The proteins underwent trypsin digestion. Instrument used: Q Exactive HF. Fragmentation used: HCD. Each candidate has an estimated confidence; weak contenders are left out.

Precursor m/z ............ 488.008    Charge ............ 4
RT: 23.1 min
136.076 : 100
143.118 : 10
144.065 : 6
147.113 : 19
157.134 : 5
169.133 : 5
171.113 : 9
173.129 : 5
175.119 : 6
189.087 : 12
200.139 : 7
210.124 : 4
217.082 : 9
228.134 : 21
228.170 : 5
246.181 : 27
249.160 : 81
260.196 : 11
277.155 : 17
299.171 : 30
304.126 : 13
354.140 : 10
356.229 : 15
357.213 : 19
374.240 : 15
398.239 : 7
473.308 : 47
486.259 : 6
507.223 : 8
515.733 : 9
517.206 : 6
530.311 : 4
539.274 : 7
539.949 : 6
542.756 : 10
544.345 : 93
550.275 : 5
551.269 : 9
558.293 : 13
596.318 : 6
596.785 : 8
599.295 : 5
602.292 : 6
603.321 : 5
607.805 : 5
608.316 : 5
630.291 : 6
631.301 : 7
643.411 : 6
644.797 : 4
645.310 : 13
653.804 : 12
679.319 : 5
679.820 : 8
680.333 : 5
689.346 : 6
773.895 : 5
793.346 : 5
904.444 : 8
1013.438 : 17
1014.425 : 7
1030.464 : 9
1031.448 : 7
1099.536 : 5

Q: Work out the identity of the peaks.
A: y1 = 147.11 | y2 = 246.18 | y3 = 374.24 | y4 = 473.31 | y5 = 544.35 | y6 = 643.41 | y15+++ = 558.29 | b2 = 277.16 | b5 = 630.29 | b6 = 793.35 | b9++ = 539.27 | b10++ = 596.79 | b11++ = 653.80 | y2-H2O = 228.17 | y3-H2O = 356.23 | y3-NH3 = 357.21 | b11-H2O++ = 644.80 | a2 = 249.16 | a5 = 602.29 | int(VA-CO) = 143.12 | int(VA) = 171.11 | int(SE-CO) = 189.09 | int(VQ-CO) = 200.14 | int(SE) = 217.08 | int(VQ) = 228.13 | int(AVQ) = 299.17 | int(SEH) = 354.14 | int(VAVQ) = 398.24 | int(SEHY) = 517.21 | immonium Y = 136.08

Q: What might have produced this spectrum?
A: YISEHYKVGDNVAVQVK
Probability correct: 0.99
Could also be: none

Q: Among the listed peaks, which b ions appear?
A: b2, b5, b6, b9, b10 and b11.

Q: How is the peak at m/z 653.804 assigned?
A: Identity of m/z 653.804: b11++ - the first 11 residues (YISEHYKVGDN), charge 2+.